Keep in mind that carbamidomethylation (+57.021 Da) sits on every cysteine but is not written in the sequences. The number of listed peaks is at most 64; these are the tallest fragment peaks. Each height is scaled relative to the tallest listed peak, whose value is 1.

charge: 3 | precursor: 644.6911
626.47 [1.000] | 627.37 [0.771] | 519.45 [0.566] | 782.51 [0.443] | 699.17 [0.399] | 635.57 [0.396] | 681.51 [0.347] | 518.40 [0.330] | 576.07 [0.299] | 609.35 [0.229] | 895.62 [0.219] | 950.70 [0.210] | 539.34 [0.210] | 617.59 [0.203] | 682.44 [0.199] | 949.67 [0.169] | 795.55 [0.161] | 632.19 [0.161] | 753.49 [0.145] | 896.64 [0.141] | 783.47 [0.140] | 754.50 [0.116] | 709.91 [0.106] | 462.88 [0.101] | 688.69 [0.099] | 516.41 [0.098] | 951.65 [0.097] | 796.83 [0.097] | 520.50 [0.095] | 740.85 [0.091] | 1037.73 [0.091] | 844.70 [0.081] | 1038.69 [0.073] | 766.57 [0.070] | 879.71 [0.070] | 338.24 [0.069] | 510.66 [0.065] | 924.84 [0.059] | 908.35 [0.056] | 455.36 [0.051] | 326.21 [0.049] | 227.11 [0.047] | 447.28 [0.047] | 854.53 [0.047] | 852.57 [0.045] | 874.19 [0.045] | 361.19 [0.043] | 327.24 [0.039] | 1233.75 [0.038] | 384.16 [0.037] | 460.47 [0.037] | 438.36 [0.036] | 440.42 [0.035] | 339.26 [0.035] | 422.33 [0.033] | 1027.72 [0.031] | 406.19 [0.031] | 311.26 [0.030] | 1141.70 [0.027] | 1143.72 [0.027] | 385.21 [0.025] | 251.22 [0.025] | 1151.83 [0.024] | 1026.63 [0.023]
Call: [Delta:H(2)C(2)]-EAVNVSLANLLTYPFVR [good]
Mass error: -0.1 ppm
Explained intensity: 59%
Backbone bonds with an ion: 10 of 16
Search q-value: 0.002
Residues the ladder does not order: E1-A2, S6-N9, P14-V16
Explained peaks:
227.11  b2
326.21  b3
422.33  b4-18
440.42  b4
462.88  b9^2
518.40  y4
519.45  b10^2
539.34  b5
576.07  b11^2
609.35  b6-17
617.59  b12-18^2
626.47  b12^2 or b6
681.51  y5
682.44  y5 isotope
688.69  y12-18^2
699.17  b13-18^2
782.51  y6
783.47  y6 isotope
844.70  y15-18^2
879.71  b16^2
895.62  y7
896.64  y7 isotope
1037.73  b10
1038.69  b10 isotope
1233.75  b12-18

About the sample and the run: Origin (species): Arabidopsis thaliana. The peptides come from proteins digested with trypsin. Measurements were performed with LTQ Orbitrap Velos as the instrument. Low-resolution MS/MS; allow 0.5 m/z on fragment masses.